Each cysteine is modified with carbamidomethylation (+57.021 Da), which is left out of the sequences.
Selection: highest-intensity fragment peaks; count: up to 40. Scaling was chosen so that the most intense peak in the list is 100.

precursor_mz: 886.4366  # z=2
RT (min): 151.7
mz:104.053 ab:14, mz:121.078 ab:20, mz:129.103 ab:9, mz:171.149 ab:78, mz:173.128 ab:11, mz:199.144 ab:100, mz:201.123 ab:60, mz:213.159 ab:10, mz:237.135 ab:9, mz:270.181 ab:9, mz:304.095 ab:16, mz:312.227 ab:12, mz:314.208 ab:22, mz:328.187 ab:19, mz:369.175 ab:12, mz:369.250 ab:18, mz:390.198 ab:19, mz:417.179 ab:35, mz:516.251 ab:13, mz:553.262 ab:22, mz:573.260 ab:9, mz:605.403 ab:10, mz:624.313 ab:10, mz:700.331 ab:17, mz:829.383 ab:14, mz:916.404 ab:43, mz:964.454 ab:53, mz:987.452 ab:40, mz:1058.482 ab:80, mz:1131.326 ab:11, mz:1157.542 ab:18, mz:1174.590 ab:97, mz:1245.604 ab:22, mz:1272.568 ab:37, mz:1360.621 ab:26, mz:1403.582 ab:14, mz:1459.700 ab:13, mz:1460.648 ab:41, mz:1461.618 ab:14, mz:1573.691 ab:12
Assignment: VVIGMDVAASEFYNEK
How sure: 99%
Mods: none; Error: +5.0 ppm; Share of listed intensity explained: 58%
Peaks accounted for:
199.144 b2
1058.482 y9
171.149 a2
916.404 y7
1460.648 y13
987.452 y8
1272.568 y11
417.179 internal IGMD
553.262 y4
390.198 y3
1157.542 y10
369.250 b4
700.331 y5
304.095 internal GMD
829.383 y6
104.053 imm M
312.227 b3
213.159 internal VI
129.103 y1-H2O
270.181 internal VIG
Apparently also in the isolation window: TVIVDAPLPGADAFSSGR (2+, m/z 886.97): b2 201.123, b3 314.208, y6 624.313, y10 964.454, y12 1174.590

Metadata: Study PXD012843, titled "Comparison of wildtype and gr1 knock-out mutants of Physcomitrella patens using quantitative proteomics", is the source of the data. organism=Physcomitrium patens. Recorded for this sample: material: protonema; treatment: low light; mixed genotypes: wild type background (plastid roGFP2 sensor line) and gr1 knockout. The sample was digested using trypsin. The instrument in this experiment was Q Exactive; ions were fragmented by HCD.